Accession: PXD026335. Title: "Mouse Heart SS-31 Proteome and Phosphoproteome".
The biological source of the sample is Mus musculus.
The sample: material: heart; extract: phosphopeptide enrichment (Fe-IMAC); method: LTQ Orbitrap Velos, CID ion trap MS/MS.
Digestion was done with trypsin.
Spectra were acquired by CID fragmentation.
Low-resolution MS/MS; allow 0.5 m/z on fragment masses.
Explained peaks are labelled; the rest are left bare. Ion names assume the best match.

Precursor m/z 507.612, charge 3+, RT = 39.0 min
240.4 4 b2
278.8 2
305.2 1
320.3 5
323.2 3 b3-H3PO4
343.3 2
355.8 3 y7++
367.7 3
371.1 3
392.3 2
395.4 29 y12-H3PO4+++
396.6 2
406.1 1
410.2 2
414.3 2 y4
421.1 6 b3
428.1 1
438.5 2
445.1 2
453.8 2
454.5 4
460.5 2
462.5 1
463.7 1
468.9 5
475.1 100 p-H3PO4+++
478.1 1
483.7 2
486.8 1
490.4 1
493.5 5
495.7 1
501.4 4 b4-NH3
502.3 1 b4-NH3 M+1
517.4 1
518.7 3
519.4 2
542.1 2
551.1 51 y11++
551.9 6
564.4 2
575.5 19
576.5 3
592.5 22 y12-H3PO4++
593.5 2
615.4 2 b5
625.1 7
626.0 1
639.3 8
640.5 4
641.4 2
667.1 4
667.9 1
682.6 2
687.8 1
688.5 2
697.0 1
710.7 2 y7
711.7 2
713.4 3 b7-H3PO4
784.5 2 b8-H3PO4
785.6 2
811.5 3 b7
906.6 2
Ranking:
- [Gln->pyro-Glu]-QKT[Phospho]PPPVAPKPAVK, probability 99%
Molecular formula: C68H114N17O20P; Monoisotopic mass: 1519.8164 Da; Intensity explained: 64%; Bond coverage: 5 of 13; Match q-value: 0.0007; Protein match: Synaptopodin-2 (Synpo2, Q91YE8); Residues: 742-755; Taxon: Mus musculus